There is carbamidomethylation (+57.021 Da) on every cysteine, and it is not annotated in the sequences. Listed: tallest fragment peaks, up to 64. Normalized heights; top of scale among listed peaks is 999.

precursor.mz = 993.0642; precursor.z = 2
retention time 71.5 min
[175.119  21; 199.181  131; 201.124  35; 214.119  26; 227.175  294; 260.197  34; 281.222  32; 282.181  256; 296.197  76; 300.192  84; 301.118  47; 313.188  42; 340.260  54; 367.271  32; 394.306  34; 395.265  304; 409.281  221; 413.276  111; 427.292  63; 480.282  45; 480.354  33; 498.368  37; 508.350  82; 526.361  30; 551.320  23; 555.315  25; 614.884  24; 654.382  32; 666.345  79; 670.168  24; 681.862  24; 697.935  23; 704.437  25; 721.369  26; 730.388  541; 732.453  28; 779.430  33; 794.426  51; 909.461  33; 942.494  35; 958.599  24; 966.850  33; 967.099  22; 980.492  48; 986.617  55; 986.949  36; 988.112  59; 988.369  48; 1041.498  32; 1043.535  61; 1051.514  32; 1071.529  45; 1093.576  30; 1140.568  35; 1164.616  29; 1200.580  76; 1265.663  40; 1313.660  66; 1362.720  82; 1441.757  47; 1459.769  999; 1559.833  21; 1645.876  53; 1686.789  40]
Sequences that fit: {"LLISVPPTAIADLYEELK": "99%"}
Cleavages seen: 12 of 17
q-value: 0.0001
From protein: Uncharacterized WD repeat-containing protein sll0163 (sll0163, Q55563)
Location: 652-669
Species: Synechocystis sp.
Precursor neutral mass: 1984.114 Da
Order taken from the database: L13-E16, L17-K18
Fragment assignments: a2 (199.181), internal-IS (201.124), b2 (227.175), y2 (260.197), internal-ISV-H2O (282.181), internal-ISV (300.192), b3 (340.260), b4-H2O (409.281), internal-LISV (413.276), b4 (427.292), internal-PPTAI (480.282), a5 (498.368), b5-H2O (508.350), b5 (526.361), internal-PPTAIA (551.320), y12²⁺ (681.862), y13²⁺ (730.388), y6 (794.426), y7 (909.461), y8 (980.492), y9 (1093.576), y10 (1164.616), y11 (1265.663), y12 (1362.720), y13-H2O (1441.757), y13 (1459.769), y15 (1645.876)

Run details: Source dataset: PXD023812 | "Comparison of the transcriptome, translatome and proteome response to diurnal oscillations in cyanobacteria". Organism: Synechocystis sp. PCC 6803 substr. GT-I. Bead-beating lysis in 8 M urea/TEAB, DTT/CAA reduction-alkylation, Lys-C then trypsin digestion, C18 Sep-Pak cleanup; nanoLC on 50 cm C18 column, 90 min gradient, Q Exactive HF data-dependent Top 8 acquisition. Conditions of this sample: strain: PCC 6803 substrain GT-I; material: cells; medium: BG-11; setting: turbidostat photobioreactor, artificial day-night light regime, 7% CO2. Peptides were generated by digestion with trypsin. Mass spectrometer Q Exactive HF, fragmentation HCD.